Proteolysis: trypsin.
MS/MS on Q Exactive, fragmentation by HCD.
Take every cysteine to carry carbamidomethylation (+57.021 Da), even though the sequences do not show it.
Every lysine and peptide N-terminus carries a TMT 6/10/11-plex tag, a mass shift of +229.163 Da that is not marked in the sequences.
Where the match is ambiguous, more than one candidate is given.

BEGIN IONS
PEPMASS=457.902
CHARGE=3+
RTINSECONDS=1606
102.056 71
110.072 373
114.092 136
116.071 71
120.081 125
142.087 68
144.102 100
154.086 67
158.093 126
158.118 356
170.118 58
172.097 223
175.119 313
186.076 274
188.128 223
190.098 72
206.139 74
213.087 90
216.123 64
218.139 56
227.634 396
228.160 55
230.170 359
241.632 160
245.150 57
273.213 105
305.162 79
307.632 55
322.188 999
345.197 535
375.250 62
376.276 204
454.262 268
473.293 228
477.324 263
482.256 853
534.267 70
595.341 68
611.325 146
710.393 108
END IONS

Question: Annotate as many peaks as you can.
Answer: 175.119 is y1, 322.188 is y2, 534.267 is y4, 345.197 is b1, 482.256 is b2, 241.632 is b2++, 595.341 is b3, 158.093 is y1-NH3, 305.162 is y2-NH3, 454.262 is a2, 213.087 is int PD, 102.056 is Imm-E, 110.072 is Imm-H, 120.081 is Imm-F, 230.170 is tag ion

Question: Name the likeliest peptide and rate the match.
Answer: DHLENPDFR - 99%

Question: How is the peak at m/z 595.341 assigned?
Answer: The peak at m/z 595.341 is b3: the first 3 residues (DHL), charge 1+.

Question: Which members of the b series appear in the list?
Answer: b1, b2 and b3.

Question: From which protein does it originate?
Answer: 1-phosphatidylinositol 4,5-bisphosphate phosphodiesterase gamma-2 (Plcg2, Q8CIH5), residues 945 to 953.

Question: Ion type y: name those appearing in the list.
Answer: y1, y2 and y4.